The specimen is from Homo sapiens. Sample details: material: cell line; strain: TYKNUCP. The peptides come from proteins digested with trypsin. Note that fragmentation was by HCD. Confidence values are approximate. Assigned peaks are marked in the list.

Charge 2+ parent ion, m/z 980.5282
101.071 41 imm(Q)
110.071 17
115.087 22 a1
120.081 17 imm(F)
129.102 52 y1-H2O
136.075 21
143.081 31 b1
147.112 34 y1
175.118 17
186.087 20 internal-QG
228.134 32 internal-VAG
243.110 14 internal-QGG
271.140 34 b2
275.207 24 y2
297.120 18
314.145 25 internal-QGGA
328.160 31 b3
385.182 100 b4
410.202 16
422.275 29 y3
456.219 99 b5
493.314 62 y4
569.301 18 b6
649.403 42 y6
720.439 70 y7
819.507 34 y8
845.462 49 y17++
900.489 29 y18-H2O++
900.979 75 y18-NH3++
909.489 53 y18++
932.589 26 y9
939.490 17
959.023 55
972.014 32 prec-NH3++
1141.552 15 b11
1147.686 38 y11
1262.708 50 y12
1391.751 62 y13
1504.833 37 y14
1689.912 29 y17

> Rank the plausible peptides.
[+43.0058]-VQGGALEDSQLVAGVAFKK 0.99

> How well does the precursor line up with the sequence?
The calculated m/z equals 980.5285; accordingly, the error equals -0.4 ppm.

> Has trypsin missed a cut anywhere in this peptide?
1 skipped, after K18.

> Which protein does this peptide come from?
T-complex protein 1 subunit eta (CCT7, Q99832), residues 200 to 218.